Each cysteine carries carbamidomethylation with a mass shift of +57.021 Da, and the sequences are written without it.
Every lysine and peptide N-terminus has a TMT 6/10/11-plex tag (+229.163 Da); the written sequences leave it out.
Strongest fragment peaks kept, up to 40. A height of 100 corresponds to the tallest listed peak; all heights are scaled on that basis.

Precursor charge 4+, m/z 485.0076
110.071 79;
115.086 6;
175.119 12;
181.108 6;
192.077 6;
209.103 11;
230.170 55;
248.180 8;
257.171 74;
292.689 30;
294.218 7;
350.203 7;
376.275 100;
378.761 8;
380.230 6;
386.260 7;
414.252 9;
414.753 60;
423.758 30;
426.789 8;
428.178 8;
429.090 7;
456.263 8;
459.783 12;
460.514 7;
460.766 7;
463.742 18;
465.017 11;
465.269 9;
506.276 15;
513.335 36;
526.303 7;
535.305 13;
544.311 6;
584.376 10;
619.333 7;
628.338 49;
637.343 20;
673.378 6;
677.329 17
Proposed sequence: KGS(+79.97)DPSGADAHK
How sure: 0.99
Calculated monoisotopic mass: 1936.0024 Da; Intensity explained: 76%; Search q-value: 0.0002; Source protein: Erythrocyte membrane protein band 4.1-like 2 (Epb41l2, A0A0G2K162); Organism: Rattus norvegicus
Peak labels: 376.275 -> y1 +K, 513.335 -> y2 +H, 257.171 -> y2^2, 584.376 -> y3 +A, 292.689 -> y3^2, 350.203 -> y4^2 +D, 506.276 -> y8^2, 294.218 -> b1^2 +K, 463.742 -> b4^2 +GS(+79.97)D, 677.329 -> b9^2, 414.753 -> b4-H3PO4^2, 535.305 -> b7-H3PO4^2, 628.338 -> b9-H3PO4^2, 460.514 -> parent-H3PO4^4, 181.108 -> AH-CO internal, 209.103 -> AH internal, 428.178 -> PSGAD internal, 110.071 -> imm H, 230.170 -> intact tag, 460.766 -> parent-H3PO4^4 iso1

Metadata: The sample originates from Rattus norvegicus. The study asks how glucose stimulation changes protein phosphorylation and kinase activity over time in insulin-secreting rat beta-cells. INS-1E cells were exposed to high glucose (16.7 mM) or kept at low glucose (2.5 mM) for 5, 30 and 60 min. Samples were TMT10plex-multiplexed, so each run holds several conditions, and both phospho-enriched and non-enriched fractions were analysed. Sample conditions: strain: INS-1E; material: cell lysate; medium: Krebs-Ringer bicarbonate HEPES buffer; extract: TiO2 phosphopeptide-enriched; multiplexed conditions: high glucose 16.7 mM and low glucose 2.5 mM at 5, 30 and 60 min. Protein digestion was performed with trypsin. The spectra were recorded on LTQ Orbitrap Elite.